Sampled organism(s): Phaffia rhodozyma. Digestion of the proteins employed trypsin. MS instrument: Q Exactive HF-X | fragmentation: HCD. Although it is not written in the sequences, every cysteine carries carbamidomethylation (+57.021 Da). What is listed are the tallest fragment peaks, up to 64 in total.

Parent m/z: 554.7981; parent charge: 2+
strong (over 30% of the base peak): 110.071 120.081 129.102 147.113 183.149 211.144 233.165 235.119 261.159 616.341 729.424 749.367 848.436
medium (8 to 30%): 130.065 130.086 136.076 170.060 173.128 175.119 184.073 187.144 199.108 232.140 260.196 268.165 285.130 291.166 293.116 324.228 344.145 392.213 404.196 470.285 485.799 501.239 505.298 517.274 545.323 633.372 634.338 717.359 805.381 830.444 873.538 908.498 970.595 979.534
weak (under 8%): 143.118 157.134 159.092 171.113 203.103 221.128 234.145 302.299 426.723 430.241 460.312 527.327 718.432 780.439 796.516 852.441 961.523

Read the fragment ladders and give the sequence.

Given a precursor m/z of 554.7981 and a charge of 2+, the neutral mass equals 1107.582 Da.

In the y series, reading runs from the C-terminus and begins at water plus a proton (19.018):
y1 147.113: +128.095 = K
y2 234.145: +87.032 = S
y3 291.166: +57.021 = G
y4 392.213: +101.047 = T
y5 505.298: +113.085 = L/I
y6 634.338: +129.040 = E
y7 749.367: +115.029 = D
y8 848.436: +99.069 = V
y9 961.523: +113.087 = L/I
Subtracting the last y ion from MH+: 147.07 = F

Match = FLVDEITGSK, mass (calc.) = 1107.581 Da. The masses do not tell L from I, so that choice is not read from the ladders.

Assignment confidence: 0.99
Peak annotations: F immonium 120.08 | a2 233.17 | y8 848.44 | y1-H2O 129.10 | b2 261.16 | y7 749.37 | y1 147.11 | y4 392.21 | y1-NH3 130.09 | y6 634.34 | y5 505.30 | int. VDE 344.15 | y3 291.17 | y2 234.15 | y9 961.52
Probably mixed in: GLPIIVSTPGR/2 at m/z 555.34, with b2 171.11 | y1 175.12 | y2 232.14 | b3 268.17 | y4 430.24 | y5 517.27 | y6 616.34 | y7 729.42